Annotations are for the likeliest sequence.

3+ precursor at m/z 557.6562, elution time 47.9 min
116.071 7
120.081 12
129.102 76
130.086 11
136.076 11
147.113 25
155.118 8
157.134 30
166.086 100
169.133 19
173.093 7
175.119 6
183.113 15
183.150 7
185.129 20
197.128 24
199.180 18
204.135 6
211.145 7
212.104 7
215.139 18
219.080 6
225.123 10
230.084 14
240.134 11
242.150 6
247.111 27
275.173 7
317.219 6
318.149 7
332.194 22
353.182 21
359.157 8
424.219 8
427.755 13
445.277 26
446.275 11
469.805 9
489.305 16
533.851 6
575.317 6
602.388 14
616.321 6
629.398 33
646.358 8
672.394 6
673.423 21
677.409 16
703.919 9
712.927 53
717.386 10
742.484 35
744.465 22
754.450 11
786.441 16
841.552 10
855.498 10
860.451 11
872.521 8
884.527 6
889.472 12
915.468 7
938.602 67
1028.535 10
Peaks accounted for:
147.113	y1
275.173	y3
332.194	y4
445.277	y5
629.398	y7
742.484	y8
841.552	y9
938.602	y10
469.805	y10++
533.851	y11++
677.409	y14++
712.927	y15++
786.441	y16++
247.111	b2
318.149	b3
129.102	y1-H2O
130.086	y1-NH3
703.919	y15-H2O++
754.450	y16-CH4SO++
183.113	b2-CH4SO
359.157	internal ATGE
Possible peptides:
* VM[+15.9949]ATGEKPVLAILGGAK, 0.99
Mods: oxidation on M2; Elemental formula: C74H131N19O22S; Monoisotopic mass: 1669.9437 Da; Error: +1.8 ppm; Backbone bonds with an ion: 12 of 16; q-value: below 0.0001; From protein: Phosphoglycerate kinase (pgk, A0A1H4L2Y0); Location: 182-198; Order not fixed by the main ion series: T4-E6, A11-I12, G15-A16
Likely co-fragmented peptide: ELQAAITALGK (2+), giving y2 204.135, y3 317.219, y5 489.305, y6 602.388, y7 673.423, y8 744.465, y9 872.521

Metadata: The sample was sourced from Maribacter sp. MAR_2009_72. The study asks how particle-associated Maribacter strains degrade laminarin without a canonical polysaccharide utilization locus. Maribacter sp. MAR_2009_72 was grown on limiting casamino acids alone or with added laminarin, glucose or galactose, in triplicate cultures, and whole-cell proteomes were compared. Experimental condition: strain: MAR_2009_72 (DSM 29384); material: cells; medium: HaHa_100V with 0.3 g/L casamino acids; treatment: galactose; dose: 2 g/L; time: harvest at OD600 0.25. Digestion protease: trypsin. Spectra were acquired by HCD fragmentation; the instrument was Q Exactive HF.